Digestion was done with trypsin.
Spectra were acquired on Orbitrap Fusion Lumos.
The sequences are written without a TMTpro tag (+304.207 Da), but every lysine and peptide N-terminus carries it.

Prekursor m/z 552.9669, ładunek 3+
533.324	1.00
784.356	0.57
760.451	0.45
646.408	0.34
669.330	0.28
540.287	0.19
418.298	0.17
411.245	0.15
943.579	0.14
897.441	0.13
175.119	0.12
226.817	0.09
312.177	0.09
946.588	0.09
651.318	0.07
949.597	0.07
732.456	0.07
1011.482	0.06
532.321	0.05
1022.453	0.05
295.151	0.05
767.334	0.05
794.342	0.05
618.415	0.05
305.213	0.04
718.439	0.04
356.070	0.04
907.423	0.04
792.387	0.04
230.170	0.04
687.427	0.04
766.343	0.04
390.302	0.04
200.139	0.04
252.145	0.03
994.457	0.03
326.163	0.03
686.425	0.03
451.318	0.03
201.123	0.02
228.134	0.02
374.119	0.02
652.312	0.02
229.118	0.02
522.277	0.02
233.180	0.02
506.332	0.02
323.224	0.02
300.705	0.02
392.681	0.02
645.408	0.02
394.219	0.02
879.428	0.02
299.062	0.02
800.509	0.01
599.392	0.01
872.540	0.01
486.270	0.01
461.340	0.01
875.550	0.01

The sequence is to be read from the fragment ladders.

The precursor has m/z 552.9669 and charge 3+, which gives a neutral mass of 1655.879 Da.

y series (read from the C-terminus; start 19.018, water plus a proton):
y1 175.119: +156.101 = R
y2 312.177: +137.058 = H
y3 411.245: +99.068 = V
y4 540.287: +129.042 = E
y5 669.330: +129.043 = E
y6 784.356: +115.026 = D
y7 897.441: +113.085 = L/I
y8 1011.482: +114.041 = N
From the end of the y ladder to the whole peptide (MH+): 645.40 = an unresolved gap

The b series is read from the N-terminus and starts from a proton (1.007):
b1 418.298: +417.291 = L/I with the terminal +304.21
b2 533.324: +115.026 = D
b3 646.408: +113.084 = L/I
b4 760.451: +114.043 = N

The assignment is LDINIDEEVHR, and calculation gives its mass as 1655.880 Da. The steps do not tell L from I, so the letters chosen there are not shown by the ladders.

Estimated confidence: almost certain, 99%
Fragment annotation: 175.119 = y1, 200.139 = int IN-CO, 201.123 = int DI-CO, 228.134 = int IN, 229.118 = int DI, 295.151 = y2-NH3, 305.213 = cleaved tag, 312.177 = y2, 326.163 = y5-H2O²⁺, 374.119 = int DEE, 390.302 = a1, 392.681 = y6²⁺, 394.219 = y3-NH3, 411.245 = y3, 418.298 = b1, 522.277 = y4-H2O, 533.324 = b2, 540.287 = y4, 618.415 = a3, 646.408 = b3, 651.318 = y5-H2O, 669.330 = y5, 732.456 = a4, 760.451 = b4, 766.343 = y6-H2O, 767.334 = y6-NH3, 784.356 = y6, 879.428 = y7-H2O, 897.441 = y7, 994.457 = y8-NH3, 1011.482 = y8